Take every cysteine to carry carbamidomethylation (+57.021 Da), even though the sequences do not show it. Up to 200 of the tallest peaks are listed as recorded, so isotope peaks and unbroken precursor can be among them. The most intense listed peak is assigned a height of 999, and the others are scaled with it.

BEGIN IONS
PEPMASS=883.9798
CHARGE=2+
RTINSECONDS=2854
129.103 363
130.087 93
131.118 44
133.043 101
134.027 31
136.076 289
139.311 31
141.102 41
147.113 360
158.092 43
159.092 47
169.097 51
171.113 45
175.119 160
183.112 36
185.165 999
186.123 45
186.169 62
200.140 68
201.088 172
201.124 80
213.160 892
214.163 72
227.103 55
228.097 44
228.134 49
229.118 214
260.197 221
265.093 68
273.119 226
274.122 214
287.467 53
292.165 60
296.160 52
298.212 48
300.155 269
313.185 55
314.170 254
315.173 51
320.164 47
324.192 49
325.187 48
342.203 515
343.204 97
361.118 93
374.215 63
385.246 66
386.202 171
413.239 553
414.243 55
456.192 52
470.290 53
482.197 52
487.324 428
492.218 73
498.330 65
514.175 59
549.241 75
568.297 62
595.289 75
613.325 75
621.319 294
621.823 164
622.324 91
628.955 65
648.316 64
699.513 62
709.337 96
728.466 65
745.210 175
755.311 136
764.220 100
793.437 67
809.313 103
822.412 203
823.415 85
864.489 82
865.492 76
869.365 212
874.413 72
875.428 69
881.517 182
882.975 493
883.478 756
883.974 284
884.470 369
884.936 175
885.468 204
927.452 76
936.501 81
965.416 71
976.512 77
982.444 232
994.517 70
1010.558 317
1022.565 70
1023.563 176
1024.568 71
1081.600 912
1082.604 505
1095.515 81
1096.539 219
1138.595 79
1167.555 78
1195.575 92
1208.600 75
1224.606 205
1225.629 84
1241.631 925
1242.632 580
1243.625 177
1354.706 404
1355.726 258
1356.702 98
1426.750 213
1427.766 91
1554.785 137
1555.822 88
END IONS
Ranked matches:
1) LVEALCAEH(+15.99)QINLIK (0.90)
Modified residues: oxidation on H9
Elemental formula: C77H131N21O24S
Error: +3.0 ppm
Explained intensity: 61%
Backbone bonds with an ion: 12 of 14
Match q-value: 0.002
Species: Homo sapiens
Residues the ladder does not order: L1-V2, N12-L13
Identified fragments:
y1 147.113
y2 260.197
y4 487.324
y6 728.466
y7 881.517
y8 1010.558
y9 1081.600
y10 1241.631
y10++ 621.319
y11 1354.706
y13 1554.785
b2 213.160
b3 342.203
b4 413.239
b10 1167.555
y1-H2O 129.103
y1-NH3 130.087
y7-NH3 864.489
y10-NH3 1224.606
b3-H2O 324.192
a2 185.165
a4 385.246
prec++ 883.974
internal-IN-CO 200.140
internal-EA 201.088
internal-VE-CO 201.124
internal-IN 228.134
internal-VE 229.118
internal-LC 274.122
internal-EAL-H2O 296.160
internal-VEA 300.155
internal-EAL 314.170
internal-CAE 361.118
internal-AEH(+15.99)Q 482.197
internal-CAEH(+15.99) 514.175
immonium C(cam) 133.043
a2 isotope 186.169
b2 isotope 214.163
internal-EAL isotope 315.173
b3 isotope 343.204
b4 isotope 414.243
y10++ isotope 621.823
y10++ 2nd isotope 622.324
y7-NH3 isotope 865.492
prec++ isotope 884.470
y9 isotope 1082.604
y10 isotope 1242.632
y10 2nd isotope 1243.625

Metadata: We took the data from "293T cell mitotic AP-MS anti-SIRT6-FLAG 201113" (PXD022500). Sampled organism(s): Homo sapiens. Proteins were cut into peptides with trypsin. MS/MS on Q Exactive HF, fragmentation by HCD.